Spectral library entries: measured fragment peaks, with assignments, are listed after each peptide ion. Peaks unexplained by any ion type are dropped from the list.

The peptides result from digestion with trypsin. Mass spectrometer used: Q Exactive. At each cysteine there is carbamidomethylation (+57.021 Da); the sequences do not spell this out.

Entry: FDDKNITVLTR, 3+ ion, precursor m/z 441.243
{120.081, 100} immonium F
{158.093, 5} y1-NH3
{173.129, 11} int TV-CO
{175.119, 16} y1
{183.113, 2} int TV-H2O
{187.145, 5} int IT-CO
{201.124, 41} int TV
{215.139, 11} int IT
{235.107, 4} a2
{244.128, 3} int DK
{259.140, 11} y2-NH3
{263.104, 3} b2
{276.168, 9} y2
{372.225, 3} y3-NH3
{389.251, 32} y3
{488.320, 29} y4
{589.367, 24} y5
{620.268, 11} b5
{702.448, 6} y6
{816.494, 9} y7
Confidence in the match: 99%

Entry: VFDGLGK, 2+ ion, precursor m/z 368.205
{84.082, 15} immonium K-NH3
{86.097, 100} immonium L/I
{120.081, 22} immonium F
{129.103, 28} y1-H2O
{130.087, 7} y1-NH3
{147.113, 13} y1
{187.108, 8} y2-NH3
{204.135, 8} y2
{219.150, 7} a2
{374.240, 8} y4
{489.268, 8} y5
{636.336, 13} y6
Confidence in the match: 99%

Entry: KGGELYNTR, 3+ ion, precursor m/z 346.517
{102.055, 2} immonium E
{112.087, 3} immonium R-NH3
{113.071, 2} b3-H2O^2
{136.076, 100} immonium Y
{158.092, 5} y1-NH3
{175.118, 15} y1
{216.097, 3} int NT
{243.144, 2} b3
{244.092, 4} int GGE
{259.139, 3} y2-NH3
{276.166, 9} y2
{344.193, 4} a4
{354.177, 5} b4-H2O
{357.176, 2} int GGEL
{372.188, 12} b4
{390.209, 40} y3
{457.276, 17} a5
{467.260, 3} b5-H2O
{485.270, 13} b5
{536.246, 4} y4-NH3
{553.272, 15} y4
Confidence in the match: 99%